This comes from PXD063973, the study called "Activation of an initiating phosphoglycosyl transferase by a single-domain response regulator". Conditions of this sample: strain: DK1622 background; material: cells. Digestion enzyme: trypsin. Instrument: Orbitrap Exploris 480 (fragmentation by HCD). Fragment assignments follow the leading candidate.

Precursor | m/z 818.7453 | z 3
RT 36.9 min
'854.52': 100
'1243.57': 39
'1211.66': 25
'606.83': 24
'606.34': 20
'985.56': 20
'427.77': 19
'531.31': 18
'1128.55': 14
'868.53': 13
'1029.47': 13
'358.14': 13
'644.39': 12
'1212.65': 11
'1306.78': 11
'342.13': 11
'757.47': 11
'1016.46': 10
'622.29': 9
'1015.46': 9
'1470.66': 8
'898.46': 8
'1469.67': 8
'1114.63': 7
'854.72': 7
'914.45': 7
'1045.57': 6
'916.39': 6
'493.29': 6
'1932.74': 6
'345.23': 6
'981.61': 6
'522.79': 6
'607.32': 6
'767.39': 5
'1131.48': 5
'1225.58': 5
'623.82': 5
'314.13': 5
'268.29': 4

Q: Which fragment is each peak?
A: [(345.23, "y3+"), (531.31, "y4+"), (644.39, "y5+"), (757.47, "y6+"), (854.52, "y7+"), (427.77, "y7++"), (985.56, "y8+"), (493.29, "y8++"), (1211.66, "y10+"), (606.34, "y10++"), (914.45, "b8+"), (1029.47, "b9+"), (1128.55, "b10+"), (1243.57, "b11+"), (622.29, "b11++"), (1469.67, "b13+"), (342.13, "internal DPE"), (358.14, "internal PEM"), (606.83, "y10++ isotope")]

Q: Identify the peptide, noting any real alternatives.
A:
1. IN(+0.98)GEEKELDVDPEMPLLWAVR, 0.90

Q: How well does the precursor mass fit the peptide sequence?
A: The theoretical m/z is 818.7456, which gives an error of -0.3 ppm.

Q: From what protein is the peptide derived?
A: (2Fe-2S)-binding protein (BHS09_23925, A0AAE6G7Q8), residues 7 to 27; the same sequence is also encoded elsewhere (other genes: 1).

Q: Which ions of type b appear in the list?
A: b8, b9, b10, b11 and b13.